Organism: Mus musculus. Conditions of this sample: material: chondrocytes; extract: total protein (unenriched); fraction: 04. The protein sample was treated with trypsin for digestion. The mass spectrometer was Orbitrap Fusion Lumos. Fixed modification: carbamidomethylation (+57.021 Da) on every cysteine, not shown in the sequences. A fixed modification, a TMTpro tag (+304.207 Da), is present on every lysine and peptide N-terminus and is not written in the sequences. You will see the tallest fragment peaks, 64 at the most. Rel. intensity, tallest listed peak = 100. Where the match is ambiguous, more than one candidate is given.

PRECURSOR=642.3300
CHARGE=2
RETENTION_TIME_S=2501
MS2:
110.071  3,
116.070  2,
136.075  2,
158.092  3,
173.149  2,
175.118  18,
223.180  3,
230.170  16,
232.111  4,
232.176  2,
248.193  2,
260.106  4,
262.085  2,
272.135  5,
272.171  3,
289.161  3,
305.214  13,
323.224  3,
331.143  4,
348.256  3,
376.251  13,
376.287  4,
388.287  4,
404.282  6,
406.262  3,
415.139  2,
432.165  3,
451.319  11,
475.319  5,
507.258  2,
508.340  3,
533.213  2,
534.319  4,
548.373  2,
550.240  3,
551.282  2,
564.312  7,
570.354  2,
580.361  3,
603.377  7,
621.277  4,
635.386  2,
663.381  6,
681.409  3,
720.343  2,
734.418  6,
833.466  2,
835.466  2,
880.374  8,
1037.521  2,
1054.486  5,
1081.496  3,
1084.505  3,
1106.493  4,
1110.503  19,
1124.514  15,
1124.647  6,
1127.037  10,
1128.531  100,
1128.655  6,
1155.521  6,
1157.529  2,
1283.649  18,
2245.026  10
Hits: {"VCVATCNR": "almost certain, 99%"}
Chemical formula: C45[13C]7H91N15[15N]2O16S2
Calculated monoisotopic mass: 1282.6447 Da
Bonds covered: 7 of 7
From protein: Bifunctional UDP-N-acetylglucosamine 2-epimerase/N-acetylmannosamine kinase (Gne, Q91WG8)
Protein positions: 12-19
Order not shown by the fragments: none
Interpreted peaks:
* 175.118 = y1 +R
* 289.161 = y2 +N
* 550.240 = y4 +TC
* 621.277 = y5 +A
* 720.343 = y6 +V
* 880.374 = y7 +C
* 404.282 = b1 +V
* 564.312 = b2 +C
* 663.381 = b3 +V
* 734.418 = b4 +A
* 835.466 = b5 +T
* 158.092 = y1-17
* 272.135 = y2-17
* 432.165 = y3-17
* 533.213 = y4-17
* 376.287 = a1
* 635.386 = a3
* 1283.649 = precursor
* 305.214 = whole tag